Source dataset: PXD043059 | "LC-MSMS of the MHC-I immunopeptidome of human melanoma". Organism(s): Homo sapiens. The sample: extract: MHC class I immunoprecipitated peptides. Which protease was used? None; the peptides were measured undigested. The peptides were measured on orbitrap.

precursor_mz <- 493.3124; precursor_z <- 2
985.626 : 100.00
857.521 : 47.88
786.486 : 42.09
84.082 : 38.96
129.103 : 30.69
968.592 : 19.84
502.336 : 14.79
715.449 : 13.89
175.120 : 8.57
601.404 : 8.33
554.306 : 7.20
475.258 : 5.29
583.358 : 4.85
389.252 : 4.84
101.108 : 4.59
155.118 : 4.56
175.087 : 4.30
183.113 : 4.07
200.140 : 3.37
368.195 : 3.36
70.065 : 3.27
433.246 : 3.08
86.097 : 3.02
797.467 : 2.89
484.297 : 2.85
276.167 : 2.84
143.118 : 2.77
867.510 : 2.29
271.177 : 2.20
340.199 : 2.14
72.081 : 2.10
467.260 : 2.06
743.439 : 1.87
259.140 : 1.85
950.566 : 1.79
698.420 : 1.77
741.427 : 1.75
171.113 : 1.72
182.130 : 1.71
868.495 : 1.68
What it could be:
#1 KAANVLITR 99%
Formula: C43H80N14O12; Calculated monoisotopic mass: 984.6080 Da; Precursor mass error: +2.3 ppm; Backbone bonds with an ion: 8 of 8; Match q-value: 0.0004; Neutral mass: 984.610 Da; Residues the ladder does not order: none
Ion assignments: 857.52 y8+, 786.49 y7+, 84.08 K-NH3 immonium, 502.34 y4+, 715.45 y6+, 175.12 y1+, 601.40 y5+, 389.25 y3+, 101.11 a1+, 183.11 b2-NH3+, 200.14 b2+, 368.20 b4-NH3+, 86.10 L/I immonium, 276.17 y2+, 271.18 b3+, 72.08 V immonium, 467.26 b5-NH3+, 259.14 y2-NH3+, 698.42 y6-NH3+, 182.13 b2-H2O+